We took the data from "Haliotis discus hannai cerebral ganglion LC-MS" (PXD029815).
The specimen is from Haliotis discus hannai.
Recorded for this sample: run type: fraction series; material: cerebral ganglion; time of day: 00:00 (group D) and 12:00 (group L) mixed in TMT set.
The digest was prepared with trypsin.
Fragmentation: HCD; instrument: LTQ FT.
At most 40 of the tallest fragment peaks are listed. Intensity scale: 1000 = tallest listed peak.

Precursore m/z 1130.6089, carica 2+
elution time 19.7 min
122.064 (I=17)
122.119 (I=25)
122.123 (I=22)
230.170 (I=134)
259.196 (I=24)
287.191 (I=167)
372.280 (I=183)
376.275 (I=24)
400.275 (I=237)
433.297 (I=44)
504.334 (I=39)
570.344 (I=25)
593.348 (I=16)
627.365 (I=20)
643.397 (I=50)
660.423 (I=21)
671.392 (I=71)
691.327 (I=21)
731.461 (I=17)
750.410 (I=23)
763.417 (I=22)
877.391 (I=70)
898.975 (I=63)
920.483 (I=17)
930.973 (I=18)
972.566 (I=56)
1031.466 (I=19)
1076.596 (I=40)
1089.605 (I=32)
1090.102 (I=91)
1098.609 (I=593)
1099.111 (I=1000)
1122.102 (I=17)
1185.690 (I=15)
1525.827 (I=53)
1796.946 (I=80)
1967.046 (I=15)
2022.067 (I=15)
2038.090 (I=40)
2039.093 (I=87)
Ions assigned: tag ion = 230.170 | a1 = 259.196 | b1 = 287.191 | a2 = 372.280 | y1 = 376.275 | b2 = 400.275 | y2 = 433.297 | y3 = 504.334 | b4 = 570.344 | y11(2+) = 593.348 | y5-17 = 643.397 | y5 = 660.423 | b5 = 671.392 | y6 = 731.461 | y18-64(2+) = 898.975 | y18(2+) = 930.973 | y9 = 972.566 | prec-64(2+) = 1098.609 | prec-64(2+) iso1 = 1099.111 | prec-17(2+) = 1122.102 | y11 = 1185.690 | y15-64 = 1525.827 | y18-64 = 1796.946
Leading candidate: [TMT6plex]-GLP[Oxidation]GTP[Oxidation]GM[Oxidation]SGRP[Oxidation]GAAGVAGK[TMT6plex]
Confidence: 0.75
Competing matches: anything else - 0.25
Observed mass: 2259.203 Da